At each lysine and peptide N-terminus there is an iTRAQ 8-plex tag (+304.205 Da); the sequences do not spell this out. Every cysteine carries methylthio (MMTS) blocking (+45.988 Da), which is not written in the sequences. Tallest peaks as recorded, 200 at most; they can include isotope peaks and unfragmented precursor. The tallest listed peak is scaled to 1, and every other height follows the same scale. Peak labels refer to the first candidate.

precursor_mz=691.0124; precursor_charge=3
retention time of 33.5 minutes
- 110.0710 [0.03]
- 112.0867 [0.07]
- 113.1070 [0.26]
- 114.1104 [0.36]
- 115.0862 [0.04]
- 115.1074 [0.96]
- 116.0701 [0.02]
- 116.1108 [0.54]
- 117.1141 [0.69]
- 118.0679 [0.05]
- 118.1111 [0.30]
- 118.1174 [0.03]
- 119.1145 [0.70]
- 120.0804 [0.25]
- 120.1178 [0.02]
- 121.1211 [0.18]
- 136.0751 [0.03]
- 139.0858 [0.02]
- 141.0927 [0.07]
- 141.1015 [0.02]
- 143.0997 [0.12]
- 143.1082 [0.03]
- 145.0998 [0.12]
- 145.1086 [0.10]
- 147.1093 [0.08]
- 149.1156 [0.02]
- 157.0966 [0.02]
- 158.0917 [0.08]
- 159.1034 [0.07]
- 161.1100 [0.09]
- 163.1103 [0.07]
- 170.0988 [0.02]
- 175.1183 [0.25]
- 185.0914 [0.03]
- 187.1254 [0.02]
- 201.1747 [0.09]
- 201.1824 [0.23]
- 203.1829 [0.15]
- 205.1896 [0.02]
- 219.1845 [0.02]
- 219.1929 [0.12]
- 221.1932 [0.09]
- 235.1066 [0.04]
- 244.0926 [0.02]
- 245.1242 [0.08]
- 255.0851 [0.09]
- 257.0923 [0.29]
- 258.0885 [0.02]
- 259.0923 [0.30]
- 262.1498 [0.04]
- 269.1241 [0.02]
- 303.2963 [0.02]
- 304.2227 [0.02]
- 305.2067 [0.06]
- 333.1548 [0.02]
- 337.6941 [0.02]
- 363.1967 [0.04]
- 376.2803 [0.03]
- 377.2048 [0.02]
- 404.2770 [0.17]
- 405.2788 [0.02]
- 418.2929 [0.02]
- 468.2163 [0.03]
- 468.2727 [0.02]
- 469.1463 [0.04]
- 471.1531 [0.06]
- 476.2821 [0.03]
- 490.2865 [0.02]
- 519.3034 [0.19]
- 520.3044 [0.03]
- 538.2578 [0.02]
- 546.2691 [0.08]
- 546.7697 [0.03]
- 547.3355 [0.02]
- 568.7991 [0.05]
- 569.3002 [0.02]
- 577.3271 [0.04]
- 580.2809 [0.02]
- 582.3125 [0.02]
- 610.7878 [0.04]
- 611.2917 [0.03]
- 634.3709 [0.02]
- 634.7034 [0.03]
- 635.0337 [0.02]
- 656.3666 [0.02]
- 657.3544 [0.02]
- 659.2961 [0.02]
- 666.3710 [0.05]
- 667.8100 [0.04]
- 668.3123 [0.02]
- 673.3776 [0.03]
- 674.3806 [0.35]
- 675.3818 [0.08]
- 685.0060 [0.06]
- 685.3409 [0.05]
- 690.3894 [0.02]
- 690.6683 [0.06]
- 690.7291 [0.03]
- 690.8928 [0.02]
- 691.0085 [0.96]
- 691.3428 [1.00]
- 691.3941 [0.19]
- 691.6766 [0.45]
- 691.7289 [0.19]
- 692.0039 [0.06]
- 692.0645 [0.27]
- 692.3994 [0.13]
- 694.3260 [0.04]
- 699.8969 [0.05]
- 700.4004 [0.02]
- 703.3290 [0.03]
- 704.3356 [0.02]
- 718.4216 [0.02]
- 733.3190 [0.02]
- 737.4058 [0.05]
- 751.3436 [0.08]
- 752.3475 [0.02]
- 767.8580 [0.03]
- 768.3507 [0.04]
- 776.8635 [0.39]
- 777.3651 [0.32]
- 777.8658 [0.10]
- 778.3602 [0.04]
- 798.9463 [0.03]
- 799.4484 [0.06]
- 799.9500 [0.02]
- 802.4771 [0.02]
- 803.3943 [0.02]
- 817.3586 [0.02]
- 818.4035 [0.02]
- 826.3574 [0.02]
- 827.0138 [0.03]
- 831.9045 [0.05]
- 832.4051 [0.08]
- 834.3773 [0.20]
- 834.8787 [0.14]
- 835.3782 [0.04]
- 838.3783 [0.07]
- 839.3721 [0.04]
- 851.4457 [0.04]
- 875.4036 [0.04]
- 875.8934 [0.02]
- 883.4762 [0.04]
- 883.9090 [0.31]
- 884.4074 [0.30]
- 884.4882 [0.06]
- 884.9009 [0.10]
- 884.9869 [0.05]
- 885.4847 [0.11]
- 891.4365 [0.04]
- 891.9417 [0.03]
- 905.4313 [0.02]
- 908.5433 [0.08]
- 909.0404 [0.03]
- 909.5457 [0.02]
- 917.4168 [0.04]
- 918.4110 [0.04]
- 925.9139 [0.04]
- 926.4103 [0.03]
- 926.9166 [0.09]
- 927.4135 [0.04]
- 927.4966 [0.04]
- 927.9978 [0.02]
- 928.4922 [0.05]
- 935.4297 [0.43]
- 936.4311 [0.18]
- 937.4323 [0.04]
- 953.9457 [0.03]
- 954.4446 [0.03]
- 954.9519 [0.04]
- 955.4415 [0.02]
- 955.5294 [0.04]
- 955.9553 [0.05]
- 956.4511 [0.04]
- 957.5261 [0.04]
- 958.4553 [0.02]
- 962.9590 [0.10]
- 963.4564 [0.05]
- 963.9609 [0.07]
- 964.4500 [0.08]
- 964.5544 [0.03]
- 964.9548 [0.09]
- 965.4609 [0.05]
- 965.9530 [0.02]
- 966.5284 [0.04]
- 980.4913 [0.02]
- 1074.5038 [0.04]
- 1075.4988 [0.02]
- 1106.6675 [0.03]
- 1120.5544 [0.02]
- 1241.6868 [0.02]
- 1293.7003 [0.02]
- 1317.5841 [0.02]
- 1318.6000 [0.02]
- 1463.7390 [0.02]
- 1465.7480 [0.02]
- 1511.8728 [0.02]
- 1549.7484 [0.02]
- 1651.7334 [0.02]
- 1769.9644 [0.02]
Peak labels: {"112.09": "immonium R-NH3", "113.11": "reporter ion", "114.11": "reporter ion", "115.11": "reporter ion", "116.11": "reporter ion", "117.11": "reporter ion", "118.11": "reporter ion", "118.12": "reporter ion", "119.11": "reporter ion", "120.12": "reporter ion", "121.12": "reporter ion", "158.09": "y1-NH3", "175.12": "y1", "245.12": "y2-NH3", "262.15": "y2", "333.15": "int(FAN)", "376.28": "a1", "404.28": "b1", "405.28": "b1 isotope", "468.22": "y11++", "519.30": "b2", "520.30": "b2 isotope", "546.27": "y12++", "546.77": "y12++ isotope", "568.80": "b7++", "569.30": "b7++ isotope", "580.28": "y6", "610.79": "y13++", "611.29": "y13++ isotope", "659.30": "y14-NH3++", "666.37": "b3", "667.81": "y14++", "668.31": "y14++ isotope", "685.01": "parent-H2O+++", "685.34": "parent-H2O+++ isotope", "691.01": "parent+++", "691.34": "parent+++ isotope", "691.68": "parent+++ 2nd isotope", "694.33": "y8", "703.33": "y15++", "737.41": "b4", "751.34": "y9", "752.35": "y9 isotope", "767.86": "y16-H2O++", "768.35": "y16-NH3++", "776.86": "y16++", "777.37": "y16++ isotope", "777.87": "y16++ 2nd isotope", "803.39": "b14++", "831.90": "b15++", "832.41": "b15++ isotope", "834.38": "y17++", "834.88": "y17++ isotope", "835.38": "y17++ 2nd isotope", "838.38": "y10", "851.45": "b5", "905.43": "b16++", "917.42": "y11-H2O", "935.43": "y11", "936.43": "y11 isotope", "937.43": "y11 2nd isotope", "980.49": "b6", "1074.50": "y12-NH3", "1075.50": "y12-NH3 isotope", "1317.58": "y14-NH3"}
Top candidate: VN(+0.98)FANERPSGGGGGGFSR
P(correct): 99%
Formula: C81[13C]7H135N28[15N]O29
Precursor error: -1.5 ppm
Intensity explained: 57%
Protein match: RRM domain-containing protein (LOC123071960, A0A9R1FPI6)
Residues: 117-134
Observed mass: 2070.015 Da
Order not fixed by the main ion series: none

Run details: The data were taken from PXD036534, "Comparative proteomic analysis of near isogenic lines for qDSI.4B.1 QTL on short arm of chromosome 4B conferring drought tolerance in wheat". Source organism: Triticum aestivum. Conditions of this sample: strain: near-isogenic line pair qDSI.4B.1-8; material: flag leaf; time: 7 days after anthesis; fraction: 8. Proteins were cut into peptides with trypsin. Measured on Q Exactive HF.